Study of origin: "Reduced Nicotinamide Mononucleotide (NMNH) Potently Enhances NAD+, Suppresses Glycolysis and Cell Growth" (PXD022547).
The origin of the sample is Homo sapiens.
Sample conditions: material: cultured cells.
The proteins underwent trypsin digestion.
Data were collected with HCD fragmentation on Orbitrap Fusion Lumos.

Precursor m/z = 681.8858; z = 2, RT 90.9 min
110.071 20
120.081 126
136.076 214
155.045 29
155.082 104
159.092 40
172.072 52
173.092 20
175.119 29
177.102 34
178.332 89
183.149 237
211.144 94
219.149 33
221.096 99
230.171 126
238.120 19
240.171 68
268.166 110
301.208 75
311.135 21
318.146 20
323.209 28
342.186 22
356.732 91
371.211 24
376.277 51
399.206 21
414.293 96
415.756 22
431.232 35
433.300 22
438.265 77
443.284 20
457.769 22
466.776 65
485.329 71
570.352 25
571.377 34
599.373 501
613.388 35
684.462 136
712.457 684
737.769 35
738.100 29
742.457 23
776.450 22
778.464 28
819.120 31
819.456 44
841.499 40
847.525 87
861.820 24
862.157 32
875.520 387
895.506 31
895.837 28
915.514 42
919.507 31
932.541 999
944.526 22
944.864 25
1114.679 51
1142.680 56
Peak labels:
- 136.076: imm. Y
- 155.082: int(GP)
- 183.149: int(PL-CO)
- 211.144: int(PL)
- 221.096: y(2)
- 230.171: intact tag
- 268.166: int(GPL)
- 301.208: b(1)
- 318.146: int(YGP)
- 342.186: int(PLM)
- 399.206: int(GPLM)
- 414.293: b(2)
- 431.232: y(4)
- 485.329: b(3)
- 571.377: a(4)
- 599.373: b(4)
- 684.462: a(5)
- 712.457: b(5)
- 847.525: a(6)
- 875.520: b(6)
- 915.514: b(7)-NH3
- 932.541: b(7)
- 1114.679: a(9)
- 1142.680: b(9)
Suggested sequence: [TMT6plex]-AIANLYGPLMA
P(correct): 99%
Molecular formula: C60[13C]4H104N13[15N]O16S; Calculated mass: 1361.7580 Da; Source protein: Ran GTPase-activating protein 1 (RANGAP1, P46060); Protein's organism: Homo sapiens; Measured neutral mass: 1361.757 Da